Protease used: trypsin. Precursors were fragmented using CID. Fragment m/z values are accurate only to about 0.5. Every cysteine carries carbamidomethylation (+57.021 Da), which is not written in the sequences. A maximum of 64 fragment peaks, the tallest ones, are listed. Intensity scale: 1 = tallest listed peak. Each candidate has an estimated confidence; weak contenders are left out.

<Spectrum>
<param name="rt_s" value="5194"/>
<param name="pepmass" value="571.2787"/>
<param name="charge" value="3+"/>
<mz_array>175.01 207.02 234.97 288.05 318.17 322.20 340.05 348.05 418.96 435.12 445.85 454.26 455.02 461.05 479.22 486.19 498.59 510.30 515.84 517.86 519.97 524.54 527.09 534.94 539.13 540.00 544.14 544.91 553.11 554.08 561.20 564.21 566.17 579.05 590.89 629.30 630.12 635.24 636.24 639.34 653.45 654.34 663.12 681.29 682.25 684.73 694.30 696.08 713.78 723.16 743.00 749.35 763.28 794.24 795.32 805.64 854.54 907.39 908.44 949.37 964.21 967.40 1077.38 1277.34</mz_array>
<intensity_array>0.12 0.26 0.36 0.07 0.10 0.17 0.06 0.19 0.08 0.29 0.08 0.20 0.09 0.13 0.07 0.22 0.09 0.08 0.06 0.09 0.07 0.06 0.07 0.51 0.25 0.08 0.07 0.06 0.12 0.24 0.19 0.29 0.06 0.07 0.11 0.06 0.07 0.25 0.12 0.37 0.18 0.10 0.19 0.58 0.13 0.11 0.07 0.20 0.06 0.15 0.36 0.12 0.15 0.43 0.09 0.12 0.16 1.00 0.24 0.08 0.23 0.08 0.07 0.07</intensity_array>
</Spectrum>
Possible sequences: {"ADGYIDAEELAEIFR": "very strong"}
Modified residues: none
Monoisotopic mass: 1710.8101 Da
Error: +2.4 ppm
Neutral mass: 1710.814 Da
Residues the ladder does not order: A1-D2, G3-Y4, D6-E9, L10-A11
Labelled peaks:
639.34	b12^2
435.12	y3
564.21	y4
539.13	b10^2 or y9^2
635.24	y5 or b6
964.21	b9
696.08	b13^2
653.45	y11^2
322.20	y2
763.28	y13^2
175.01	y1
318.17	y5^2 or b6^2
1277.34	b12
630.12	b12-H2O^2
519.97	b5